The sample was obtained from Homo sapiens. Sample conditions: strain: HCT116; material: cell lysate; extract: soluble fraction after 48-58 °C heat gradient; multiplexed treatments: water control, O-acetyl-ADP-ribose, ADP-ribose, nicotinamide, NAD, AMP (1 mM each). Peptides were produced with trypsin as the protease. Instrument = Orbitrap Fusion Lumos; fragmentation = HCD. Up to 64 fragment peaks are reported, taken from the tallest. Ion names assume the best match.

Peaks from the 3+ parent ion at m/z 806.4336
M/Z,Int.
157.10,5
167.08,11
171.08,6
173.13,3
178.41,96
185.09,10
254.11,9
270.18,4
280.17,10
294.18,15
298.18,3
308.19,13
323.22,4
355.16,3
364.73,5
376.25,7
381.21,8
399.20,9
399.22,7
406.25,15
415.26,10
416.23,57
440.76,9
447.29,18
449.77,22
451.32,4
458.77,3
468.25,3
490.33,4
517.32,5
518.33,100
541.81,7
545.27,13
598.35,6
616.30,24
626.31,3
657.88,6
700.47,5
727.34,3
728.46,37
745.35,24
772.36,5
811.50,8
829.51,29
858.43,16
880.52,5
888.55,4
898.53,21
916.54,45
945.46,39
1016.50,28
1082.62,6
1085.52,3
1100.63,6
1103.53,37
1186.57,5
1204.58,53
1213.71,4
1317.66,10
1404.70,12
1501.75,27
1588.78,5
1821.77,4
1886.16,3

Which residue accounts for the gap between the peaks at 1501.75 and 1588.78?
Subtraction gives 87.03, which matches the residue mass of serine (S) (87.03).

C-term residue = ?
Arginine, written R.

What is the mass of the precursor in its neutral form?
Evaluating 3 × (m/z − 1.00728) gives 2416.279 Da.

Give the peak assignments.
y4 416.23; y5 +E 545.27; y6 +A 616.30; y7 +E 745.35; y8 +L 858.43; y9 +S 945.46; y10 +A 1016.50; y11 +S 1103.53; y12 +T 1204.58; y13 +I 1317.66; y14 +S 1404.70; y15 +P 1501.75; y16 +S 1588.78; b1 +(+304.21)-A 376.25; b2 +A 447.29; b3 +A 518.33; b5 +PL 728.46; b6 +T 829.51; b7 +S 916.54; b9 +PS 1100.63; b10 +I 1213.71; y4-NH3 399.20; y7-H2O 727.34; y11-H2O 1085.52; y12-H2O 1186.57; b6-H2O 811.50; b7-H2O 898.53; b9-H2O 1082.62; a3 490.33; a5 700.47; a7 888.55; internal SP-CO 157.10; internal SP-H2O 167.08; internal SP 185.09; internal PSI-H2O 280.17; internal PSI 298.18; internal PLTS 399.22

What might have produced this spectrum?
(+304.21)-AAAPLTSPSITSASLEAEPSGR [99%]

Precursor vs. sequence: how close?
The error is +0.8 ppm relative to the theoretical m/z of 806.4330.

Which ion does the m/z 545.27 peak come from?
m/z 545.27 represents y5, namely the last 5 residues (EPSGR), charge 1+.

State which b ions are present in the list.
b1, b2, b3, b5, b6, b7, b9 and b10.